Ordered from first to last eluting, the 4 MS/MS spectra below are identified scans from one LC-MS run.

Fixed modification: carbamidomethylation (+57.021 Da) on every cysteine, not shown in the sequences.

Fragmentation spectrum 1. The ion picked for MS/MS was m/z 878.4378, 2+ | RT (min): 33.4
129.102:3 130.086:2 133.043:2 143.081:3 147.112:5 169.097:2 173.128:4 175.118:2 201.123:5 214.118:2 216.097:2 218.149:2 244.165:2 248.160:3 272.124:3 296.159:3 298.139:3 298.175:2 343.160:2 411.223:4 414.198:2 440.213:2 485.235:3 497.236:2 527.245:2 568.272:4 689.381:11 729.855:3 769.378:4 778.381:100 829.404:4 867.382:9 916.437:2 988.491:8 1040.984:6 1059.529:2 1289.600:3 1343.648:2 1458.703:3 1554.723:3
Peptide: SLPPTSNAPSDPATTTAK
Conf.: high, 90%
PTMs: none
Matched intensity: 72%
Neutral mass: 1754.861 Da
Annotated peaks:
y1: 147.112
y2: 218.149
y7: 689.381
y10: 988.491
y11: 1059.529
y15: 1458.703
y15 2+: 729.855
y16 2+: 778.381
b2: 201.123
b3: 298.175
y1-H2O: 129.102
y1-NH3: 130.086
y14-H2O: 1343.648
y16-H2O 2+: 769.378
a2: 173.128
int(AP): 169.097
int(PPT): 296.159
int(PPTSN): 497.236
int(PPTSNA): 568.272

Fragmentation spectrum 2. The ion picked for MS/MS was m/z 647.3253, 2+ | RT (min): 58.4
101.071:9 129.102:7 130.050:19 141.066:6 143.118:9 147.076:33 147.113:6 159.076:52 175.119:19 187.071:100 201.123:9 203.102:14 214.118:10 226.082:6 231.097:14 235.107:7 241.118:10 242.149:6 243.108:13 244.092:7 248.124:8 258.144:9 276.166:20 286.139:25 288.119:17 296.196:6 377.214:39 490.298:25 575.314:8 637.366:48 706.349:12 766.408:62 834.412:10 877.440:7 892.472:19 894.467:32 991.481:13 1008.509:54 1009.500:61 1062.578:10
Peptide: DAVNQEFLTTR
Conf.: very high, 99%
PTMs: none
Matched intensity: 66%
Neutral mass: 1292.636 Da
Annotated peaks:
y1: 175.119
y2: 276.166
y3: 377.214
y4: 490.298
y5: 637.366
y6: 766.408
y7: 894.467
y8: 1008.509
b2: 187.071
b3: 286.139
y7-NH3: 877.440
y8-NH3: 991.481
a2: 159.076
a3: 258.144
int(TT): 203.102
int(VN): 214.118
int(NQ): 243.108
imm(Q): 101.071

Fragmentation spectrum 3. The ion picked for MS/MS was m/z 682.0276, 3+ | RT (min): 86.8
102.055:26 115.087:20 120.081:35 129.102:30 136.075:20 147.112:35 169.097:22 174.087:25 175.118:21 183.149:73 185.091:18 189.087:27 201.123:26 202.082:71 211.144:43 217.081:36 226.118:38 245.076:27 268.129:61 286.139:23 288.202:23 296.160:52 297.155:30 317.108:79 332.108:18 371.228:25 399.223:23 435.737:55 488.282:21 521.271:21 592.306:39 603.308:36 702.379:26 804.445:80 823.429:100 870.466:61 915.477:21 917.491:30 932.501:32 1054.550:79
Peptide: STPIPPTPQAPSPAVDAEIR
Conf.: very high, 99%
PTMs: none
Matched intensity: 49%
Neutral mass: 2043.061 Da
Annotated peaks:
y1: 175.118
y2: 288.202
y4: 488.282
y5: 603.308
y6: 702.379
y8: 870.466
y8 2+: 435.737
y10: 1054.550
y16 2+: 823.429
b2: 189.087
b3: 286.139
b4: 399.223
b3-H2O: 268.129
a4: 371.228
int(PPT): 296.160
int(PQA): 297.155
int(PPTPQ): 521.271
int(PPTPQA): 592.306
imm(E): 102.055

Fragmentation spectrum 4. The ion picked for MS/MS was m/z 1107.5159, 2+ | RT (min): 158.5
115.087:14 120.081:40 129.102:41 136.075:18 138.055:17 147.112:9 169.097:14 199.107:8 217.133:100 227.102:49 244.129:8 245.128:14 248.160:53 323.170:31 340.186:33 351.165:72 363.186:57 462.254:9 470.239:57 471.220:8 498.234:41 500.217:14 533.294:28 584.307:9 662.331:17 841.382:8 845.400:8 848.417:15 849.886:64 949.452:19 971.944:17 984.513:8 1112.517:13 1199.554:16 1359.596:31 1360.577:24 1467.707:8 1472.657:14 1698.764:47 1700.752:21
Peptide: QAAPFPELCSYTWEAVDTK isolated at M+1
Conf.: high, 90%
PTMs: only the fixed ones
Matched intensity: 81%
Neutral mass: 2213.017 Da (M+1 peak)
Annotated peaks:
y1: 147.112
y2: 248.160
y3: 363.186
y4: 462.254
y5: 533.294
y6: 662.331
y7: 848.417
y8: 949.452
y9: 1112.517
y10: 1199.554
y11: 1359.596
y12: 1472.657
y14: 1698.764
y14 2+: 849.886
y16 2+: 971.944
y1-H2O: 129.102
b4-NH3: 351.165
b5-NH3: 498.234
int(AP): 169.097
int(PE-CO): 199.107
int(PF-CO): 217.133
int(PE): 227.102
int(PF): 245.128
int(PEL): 340.186
int(PFPE): 471.220
int(PELC): 500.217
int(PFPEL): 584.307
imm(F): 120.081
imm(Y): 136.075

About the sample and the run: The analysed material came from Homo sapiens. Sample conditions: method: strong cation exchange fractionation; extract: strong cation exchange peptide fraction; fraction: SCX fraction 2. Peptide fragmentation: HCD.